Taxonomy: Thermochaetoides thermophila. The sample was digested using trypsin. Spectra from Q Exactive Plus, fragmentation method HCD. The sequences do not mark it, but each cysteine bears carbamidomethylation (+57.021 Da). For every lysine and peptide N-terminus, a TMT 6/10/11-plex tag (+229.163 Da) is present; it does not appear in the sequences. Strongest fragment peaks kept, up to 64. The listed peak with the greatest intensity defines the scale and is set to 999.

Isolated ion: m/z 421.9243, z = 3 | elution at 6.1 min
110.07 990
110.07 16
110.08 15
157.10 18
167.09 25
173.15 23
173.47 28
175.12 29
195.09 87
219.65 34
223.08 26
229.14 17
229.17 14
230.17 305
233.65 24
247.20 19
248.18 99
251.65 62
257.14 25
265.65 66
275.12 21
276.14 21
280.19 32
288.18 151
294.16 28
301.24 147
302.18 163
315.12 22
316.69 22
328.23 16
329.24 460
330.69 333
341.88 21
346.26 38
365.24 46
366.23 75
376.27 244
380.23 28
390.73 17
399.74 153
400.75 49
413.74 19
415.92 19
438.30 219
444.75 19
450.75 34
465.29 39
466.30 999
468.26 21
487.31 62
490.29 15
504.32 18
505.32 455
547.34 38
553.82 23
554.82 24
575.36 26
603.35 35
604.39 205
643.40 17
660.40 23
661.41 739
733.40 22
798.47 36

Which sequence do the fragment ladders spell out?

Converting the precursor at m/z 421.9243 (3+) to neutral mass gives 1262.751 Da.

y fragments, read from the C-terminus, starting with one water and one proton (19.018):
y1 376.27: +357.25 = K(+229.16)
y2 505.32: +129.05 = E
y3 604.39: +99.07 = V
y4 661.41: +57.02 = G
y5 798.47: +137.06 = H
What remains between the final y ion and the whole peptide (MH+)? 465.29 = a gap (could be H + V, after taking off the terminal +229.16, in either order)

b series (read from the N-terminus; start 1.007, a proton):
b1 329.24: +328.23 = V with the terminal +229.16
b2 466.30: +137.06 = H
b3 603.35: +137.05 = H

Match = VHHGVEK, mass (calc.) = 1262.750 Da.

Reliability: high, 99%
Fragment ions: immonium H (110.07), int(GV) (157.10), int(HG-CO) (167.09), int(HG) (195.09), intact tag (230.17), b2++ (233.65), int(HH) (275.12), int(HGV) (294.16), a1 (301.24), b3++ (302.18), b1 (329.24), b4++ (330.69), y1 (376.27), b5++ (380.23), y5-H2O++ (390.73), y5++ (399.74), prec-H2O+++ (415.92), a2 (438.30), b6++ (444.75), b2 (466.30), y6++ (468.26), y2-H2O (487.31), y2 (505.32), a3 (575.36), b3 (603.35), y3 (604.39), y4-H2O (643.40), y4 (661.41), y5 (798.47)